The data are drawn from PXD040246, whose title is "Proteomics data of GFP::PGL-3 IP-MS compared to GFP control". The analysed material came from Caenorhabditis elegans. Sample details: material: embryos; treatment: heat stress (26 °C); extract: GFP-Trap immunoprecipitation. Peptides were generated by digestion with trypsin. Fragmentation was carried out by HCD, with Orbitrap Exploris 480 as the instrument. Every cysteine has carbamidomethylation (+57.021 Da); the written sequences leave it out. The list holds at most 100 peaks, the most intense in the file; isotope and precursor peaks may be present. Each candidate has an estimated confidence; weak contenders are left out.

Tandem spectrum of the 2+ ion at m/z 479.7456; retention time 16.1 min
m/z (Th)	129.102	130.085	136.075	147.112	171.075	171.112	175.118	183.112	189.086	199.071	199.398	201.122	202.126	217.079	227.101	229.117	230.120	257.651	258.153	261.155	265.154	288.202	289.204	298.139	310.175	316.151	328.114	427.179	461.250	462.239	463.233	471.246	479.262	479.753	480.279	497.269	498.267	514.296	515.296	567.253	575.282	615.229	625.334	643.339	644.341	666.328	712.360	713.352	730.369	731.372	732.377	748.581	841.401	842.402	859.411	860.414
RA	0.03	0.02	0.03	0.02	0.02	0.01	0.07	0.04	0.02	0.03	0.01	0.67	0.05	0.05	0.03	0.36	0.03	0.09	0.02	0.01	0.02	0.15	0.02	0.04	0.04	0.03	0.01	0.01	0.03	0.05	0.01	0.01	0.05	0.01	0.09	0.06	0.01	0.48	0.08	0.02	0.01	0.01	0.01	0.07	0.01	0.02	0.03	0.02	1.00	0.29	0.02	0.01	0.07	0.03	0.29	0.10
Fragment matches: 175.118 [y1] | 189.086 [int(ES-CO)] | 199.071 [int(ES-H2O)] | 201.122 [a2] | 202.126 [a2+i] | 217.079 [int(ES)] | 227.101 [int(EP)] | 229.117 [b2] | 230.120 [b2+i] | 257.651 [y4²⁺] | 258.153 [y4²⁺+i] | 288.202 [y2] | 289.204 [y2+i] | 298.139 [b3-H2O] | 316.151 [b3] | 427.179 [b4-H2O] | 497.269 [y4-NH3] | 498.267 [y4-NH3+i] | 514.296 [y4] | 515.296 [y4+i] | 643.339 [y5] | 644.341 [y5+i] | 712.360 [y6-H2O] | 730.369 [y6] | 731.372 [y6+i] | 732.377 [y6+2i] | 841.401 [y7-H2O] | 842.402 [y7-H2O+i] | 859.411 [y7] | 860.414 [y7+i]
Leading candidate: VESEPEIR
Assignment confidence: very high, 99%
PTMs: none
Mass error: -0.1 ppm
Bond coverage: 6 of 7
From protein: Cullin-3 (cul-3, Q17391)
Position in protein: 691-698
Species: Caenorhabditis elegans